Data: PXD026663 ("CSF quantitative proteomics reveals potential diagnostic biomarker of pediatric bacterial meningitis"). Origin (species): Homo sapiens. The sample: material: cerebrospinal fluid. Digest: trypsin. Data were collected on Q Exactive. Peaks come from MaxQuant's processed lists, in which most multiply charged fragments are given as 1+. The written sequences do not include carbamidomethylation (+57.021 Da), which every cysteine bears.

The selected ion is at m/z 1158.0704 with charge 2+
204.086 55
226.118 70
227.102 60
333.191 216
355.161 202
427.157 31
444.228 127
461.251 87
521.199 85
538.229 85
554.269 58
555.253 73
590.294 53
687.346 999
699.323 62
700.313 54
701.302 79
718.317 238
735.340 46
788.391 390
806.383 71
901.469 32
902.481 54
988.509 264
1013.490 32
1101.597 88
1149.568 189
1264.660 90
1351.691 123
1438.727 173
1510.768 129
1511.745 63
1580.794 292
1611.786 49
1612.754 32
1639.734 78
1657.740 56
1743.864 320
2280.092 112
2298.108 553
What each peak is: 333.191 (y2), 461.251 (y3), 590.294 (y4), 687.346 (y5), 788.391 (y6), 901.469 (y7), 988.509 (y8), 1101.597 (y9), 1264.660 (y10), 1351.691 (y11), 1438.727 (y12), 1580.794 (y14), 1743.864 (y15), 735.340 (b6), 806.383 (b7), 444.228 (y3-NH3), 427.157 (b4-NH3), 554.269 (b5-H2O), 555.253 (b5-NH3), 718.317 (b6-NH3), 699.323 (b13-NH3^2), 1611.786 (b15-NH3), 1149.568 (precursor-NH3^2), 227.102 (int(PE)), 355.161 (int(PEQ))
ID: QSNNKYAASSYLSLTPEQWK (confidence 0.99)
Mods: none | Calculated monoisotopic mass: 2314.1230 Da | Mass error: +1.4 ppm | Backbone bonds with an ion: 14 of 19 | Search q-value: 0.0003 | Stretches of unproven order: Q1-K5, W19-K20